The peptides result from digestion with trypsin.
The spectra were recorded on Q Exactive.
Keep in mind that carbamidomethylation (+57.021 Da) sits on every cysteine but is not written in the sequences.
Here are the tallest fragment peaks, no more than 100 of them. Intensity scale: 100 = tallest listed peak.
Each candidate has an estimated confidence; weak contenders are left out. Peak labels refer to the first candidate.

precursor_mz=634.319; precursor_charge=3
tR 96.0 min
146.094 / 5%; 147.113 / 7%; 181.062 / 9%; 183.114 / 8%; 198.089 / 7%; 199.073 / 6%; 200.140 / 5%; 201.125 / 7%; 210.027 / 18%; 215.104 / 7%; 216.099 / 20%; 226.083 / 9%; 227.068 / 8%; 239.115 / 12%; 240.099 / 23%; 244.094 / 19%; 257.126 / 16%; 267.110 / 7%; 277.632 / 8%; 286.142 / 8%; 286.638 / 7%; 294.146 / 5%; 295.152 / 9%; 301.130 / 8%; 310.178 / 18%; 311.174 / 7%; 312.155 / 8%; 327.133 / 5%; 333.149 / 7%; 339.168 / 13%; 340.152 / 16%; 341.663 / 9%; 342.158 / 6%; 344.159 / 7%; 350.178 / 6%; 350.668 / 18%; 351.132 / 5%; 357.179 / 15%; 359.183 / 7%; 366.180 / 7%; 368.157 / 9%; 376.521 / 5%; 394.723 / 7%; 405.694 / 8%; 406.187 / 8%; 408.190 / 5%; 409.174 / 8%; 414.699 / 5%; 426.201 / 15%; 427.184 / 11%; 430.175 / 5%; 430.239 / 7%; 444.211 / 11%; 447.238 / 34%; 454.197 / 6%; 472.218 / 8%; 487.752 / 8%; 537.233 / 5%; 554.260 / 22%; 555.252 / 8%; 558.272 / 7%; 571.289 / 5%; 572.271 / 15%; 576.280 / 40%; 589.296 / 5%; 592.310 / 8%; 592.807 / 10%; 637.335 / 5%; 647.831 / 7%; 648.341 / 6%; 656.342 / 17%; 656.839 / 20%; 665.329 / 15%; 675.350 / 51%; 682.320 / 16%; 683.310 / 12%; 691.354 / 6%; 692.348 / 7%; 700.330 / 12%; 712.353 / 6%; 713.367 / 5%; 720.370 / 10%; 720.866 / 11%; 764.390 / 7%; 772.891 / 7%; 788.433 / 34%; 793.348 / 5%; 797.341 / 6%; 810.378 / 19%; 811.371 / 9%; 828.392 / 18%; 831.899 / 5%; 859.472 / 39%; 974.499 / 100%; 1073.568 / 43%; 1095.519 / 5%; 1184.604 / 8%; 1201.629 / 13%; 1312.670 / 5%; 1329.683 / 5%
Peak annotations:
y1 +K: 147.113
y2 +Y: 310.178
y3 +H: 447.238
y4 +E: 576.280
y5 +V: 675.350
y6 +L: 788.433
y6++: 394.723
y7 +A: 859.472
y7++: 430.239
y8 +D: 974.499
y8++: 487.752
y9 +V: 1073.568
y10 +Q: 1201.629
y11 +Q: 1329.683
y13++ +SQ: 772.891
b2 +QD: 244.094
b3 +L: 357.179
b4 +S: 444.211
b5 +Q: 572.271
b6 +Q: 700.330
b7 +Q: 828.392
y4-H2O: 558.272
y10-NH3: 1184.604
y10-H2O++: 592.310
y10-NH3++: 592.807
y11-NH3: 1312.670
y11-H2O++: 656.342
y11-NH3++: 656.839
y12-H2O++: 720.370
y12-NH3++: 720.866
b2-H2O: 226.083
b2-NH3: 227.068
b3-H2O: 339.168
b3-NH3: 340.152
b4-H2O: 426.201
b4-NH3: 427.184
b5-H2O: 554.260
b6-H2O: 682.320
b6-NH3: 683.310
b7-H2O: 810.378
b10-H2O: 1095.519
a2: 216.099
internal-LS-H2O: 183.114
internal-LS: 201.125
internal-VD: 215.104
internal-EH-CO: 239.115
internal-QQ: 257.126
internal-EH: 267.110
internal-VDA: 286.142
internal-HY: 301.130
internal-SQQ: 344.159
internal-VEH: 366.180
internal-EHY: 430.175
internal-SQQQ: 472.218
Ranking:
1. QDLSQQQVDALVEHYK 99%
Modified residues: none
Molecular formula: C82H129N23O29
Calculated mass: 1899.9327 Da
Explained intensity: 71%
Bond coverage: 14 of 15
Order not fixed by the main ion series: Q1-D2